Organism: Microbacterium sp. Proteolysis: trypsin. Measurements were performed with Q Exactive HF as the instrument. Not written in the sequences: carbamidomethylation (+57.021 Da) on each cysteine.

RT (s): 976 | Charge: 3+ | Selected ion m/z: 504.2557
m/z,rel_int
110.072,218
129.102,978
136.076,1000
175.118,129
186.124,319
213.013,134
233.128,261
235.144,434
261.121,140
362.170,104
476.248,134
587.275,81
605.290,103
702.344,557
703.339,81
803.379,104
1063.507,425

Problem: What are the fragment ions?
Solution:
y1+ 175.118
y4+ 476.248
y5+ 605.290
y6+ 702.344
y7+ 803.379
y9+ 1063.507
y5-H2O+ 587.275
a2+ 235.144
GK internal 186.124
PYT internal 362.170
immonium Y 136.076

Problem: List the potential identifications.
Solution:
  VYGKPYTPEEATR	99%

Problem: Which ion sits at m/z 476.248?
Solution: The ion observed at m/z 476.248 is y4+. It represents the last 4 residues (EATR), charge 1+.